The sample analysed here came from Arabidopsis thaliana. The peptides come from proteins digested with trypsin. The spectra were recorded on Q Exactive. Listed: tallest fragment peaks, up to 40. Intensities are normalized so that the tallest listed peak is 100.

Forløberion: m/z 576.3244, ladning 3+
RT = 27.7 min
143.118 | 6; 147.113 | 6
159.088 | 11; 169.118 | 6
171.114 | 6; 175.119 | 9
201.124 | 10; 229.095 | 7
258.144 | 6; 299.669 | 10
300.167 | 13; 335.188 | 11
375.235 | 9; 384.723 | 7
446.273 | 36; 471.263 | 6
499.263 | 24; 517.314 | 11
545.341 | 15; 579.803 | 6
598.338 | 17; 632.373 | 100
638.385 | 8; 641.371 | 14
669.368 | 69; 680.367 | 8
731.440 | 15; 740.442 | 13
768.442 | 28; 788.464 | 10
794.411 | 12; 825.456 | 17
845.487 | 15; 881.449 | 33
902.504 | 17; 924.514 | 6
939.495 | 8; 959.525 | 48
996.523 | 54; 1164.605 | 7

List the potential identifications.
#1 RVNEVAVGGGGVSVAVTR, secure, 99%

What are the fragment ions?
y1 +R at 175.12; y3 +VT at 375.24; y4 +A at 446.27; y5 +V at 545.34; y6 +S at 632.37; y7 +V at 731.44; y8 +G at 788.46; y9 +G at 845.49; y10 +G at 902.50; y11 +G at 959.53; b4 at 499.26; b5++ +V at 299.67; b6 +A at 669.37; b6++ at 335.19; b7 +V at 768.44; b7++ at 384.72; b8 +G at 825.46; b10 +GG at 939.50; b11 +G at 996.52; y11-H2O++ at 471.26; b13-H2O at 1164.61; a6 at 641.37; a7 at 740.44; internal VA-CO at 143.12; internal VA at 171.11; internal VT at 201.12; internal GGGG at 229.10; internal SVA at 258.14

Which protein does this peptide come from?
Transducin/WD40 repeat-like superfamily protein (TWD40-2, F4KIH8), residues 841 to 858 (other genes whose proteins hold it: 6).

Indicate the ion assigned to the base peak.
mz=632.373; ion=y6; description=the last 6 residues (SVAVTR), charge 1+